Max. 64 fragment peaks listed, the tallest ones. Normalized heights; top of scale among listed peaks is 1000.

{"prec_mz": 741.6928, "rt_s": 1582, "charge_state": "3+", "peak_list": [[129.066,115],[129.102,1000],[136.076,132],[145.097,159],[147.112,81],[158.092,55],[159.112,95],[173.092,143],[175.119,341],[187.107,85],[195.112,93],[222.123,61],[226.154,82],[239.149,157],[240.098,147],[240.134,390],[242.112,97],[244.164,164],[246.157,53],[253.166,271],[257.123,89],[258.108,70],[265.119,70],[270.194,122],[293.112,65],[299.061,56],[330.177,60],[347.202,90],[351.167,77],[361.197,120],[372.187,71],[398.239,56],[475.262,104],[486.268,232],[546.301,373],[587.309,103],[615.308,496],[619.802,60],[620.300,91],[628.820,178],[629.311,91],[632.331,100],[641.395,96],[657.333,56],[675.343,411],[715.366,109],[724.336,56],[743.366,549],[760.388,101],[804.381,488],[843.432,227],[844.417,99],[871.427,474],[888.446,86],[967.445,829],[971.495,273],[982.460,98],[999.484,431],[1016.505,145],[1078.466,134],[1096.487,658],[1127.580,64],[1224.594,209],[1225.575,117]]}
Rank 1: LRSEEQQQKEYEEAQTAR (99%)
Formula: C91H147N29O36
Theoretical neutral mass: 2222.0564 Da
Precursor error: +0.1 ppm
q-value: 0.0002
Residues whose order the peaks leave open: L1-R2, S3-E4
Ions assigned: 136.076: imm Y; 145.097: int(TA-28); 158.092: y1-17; 173.092: int(TA); 175.119: y1; 240.098: int(EQ-18); 246.157: y2; 253.166: b2-17; 257.123: int(QQ); 258.108: int(EQ); 265.119: int(EY-28); 270.194: b2; 293.112: int(EY); 330.177: y3-17; 347.202: y3; 372.187: b6^2+; 475.262: y4; 486.268: b4; 546.301: y5; 615.308: b5; 619.802: b10-18^2+; 620.300: b10-17^2+; 628.820: b10^2+; 657.333: y6-18; 675.343: y6; 743.366: b6; 804.381: y7; 843.432: a7; 871.427: b7; 967.445: y8; 971.495: a8; 982.460: b8-17; 999.484: b8; 1078.466: y9-18; 1096.487: y9; 1127.580: b9; 1224.594: y10

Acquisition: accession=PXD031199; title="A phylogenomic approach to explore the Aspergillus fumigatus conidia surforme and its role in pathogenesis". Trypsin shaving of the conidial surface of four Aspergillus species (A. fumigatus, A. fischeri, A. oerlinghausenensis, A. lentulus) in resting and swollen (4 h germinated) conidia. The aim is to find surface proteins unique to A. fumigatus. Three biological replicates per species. Sample details: material: conidial surface peptides (trypsin shaving); medium: potato dextrose agar. Peptides were generated by digestion with trypsin. Tandem mass spectra were obtained on Q Exactive HF.